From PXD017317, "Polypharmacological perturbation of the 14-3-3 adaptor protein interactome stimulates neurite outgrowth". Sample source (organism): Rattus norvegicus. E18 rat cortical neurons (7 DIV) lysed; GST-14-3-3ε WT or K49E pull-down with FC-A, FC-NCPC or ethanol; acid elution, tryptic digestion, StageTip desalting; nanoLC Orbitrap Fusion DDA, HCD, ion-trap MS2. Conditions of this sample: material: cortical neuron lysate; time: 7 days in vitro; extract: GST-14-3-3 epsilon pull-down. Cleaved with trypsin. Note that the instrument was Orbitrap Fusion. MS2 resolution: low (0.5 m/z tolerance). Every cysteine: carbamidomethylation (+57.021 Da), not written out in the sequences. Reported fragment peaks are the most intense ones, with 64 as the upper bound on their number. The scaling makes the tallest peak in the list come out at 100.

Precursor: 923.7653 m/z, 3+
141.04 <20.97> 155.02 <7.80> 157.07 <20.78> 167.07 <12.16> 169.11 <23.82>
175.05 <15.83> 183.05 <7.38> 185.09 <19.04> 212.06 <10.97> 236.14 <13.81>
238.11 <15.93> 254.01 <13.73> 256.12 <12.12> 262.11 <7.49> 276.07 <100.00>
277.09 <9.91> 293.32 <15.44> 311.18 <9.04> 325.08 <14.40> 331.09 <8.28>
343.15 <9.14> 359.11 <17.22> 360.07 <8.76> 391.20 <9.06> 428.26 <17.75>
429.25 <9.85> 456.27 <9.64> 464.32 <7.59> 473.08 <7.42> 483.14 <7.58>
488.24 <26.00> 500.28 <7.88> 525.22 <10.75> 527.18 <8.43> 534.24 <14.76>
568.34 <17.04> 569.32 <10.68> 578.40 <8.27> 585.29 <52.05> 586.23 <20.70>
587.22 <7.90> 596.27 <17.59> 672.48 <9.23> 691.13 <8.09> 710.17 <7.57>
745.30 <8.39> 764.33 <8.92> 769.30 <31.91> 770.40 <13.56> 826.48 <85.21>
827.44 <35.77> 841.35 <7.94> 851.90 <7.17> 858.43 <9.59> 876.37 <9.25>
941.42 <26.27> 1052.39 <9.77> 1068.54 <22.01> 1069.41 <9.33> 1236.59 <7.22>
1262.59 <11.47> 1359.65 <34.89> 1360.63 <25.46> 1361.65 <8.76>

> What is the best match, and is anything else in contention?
{"GGPFNPSSGGPLPASSPSSFDGPSPPDTR": "99%"}

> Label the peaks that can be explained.
  157.07 y1-H2O
  175.05 y1
  212.06 b3
  276.07 y2
  293.32 y5 2+
  359.11 b4
  391.20 y3
  456.27 b5-NH3
  473.08 b5
  488.24 y4
  585.29 y5
  586.23 y5 M+1
  769.30 y7
  770.40 y7 M+1
  826.48 y8
  827.44 y8 M+1
  858.43 b10
  941.42 y9
  1068.54 b12
  1069.41 b12 M+1
  1236.59 b14
  1262.59 y12
  1359.65 y13
  1360.63 y13 M+1

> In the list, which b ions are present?
b3, b4, b5, b10, b12 and b14.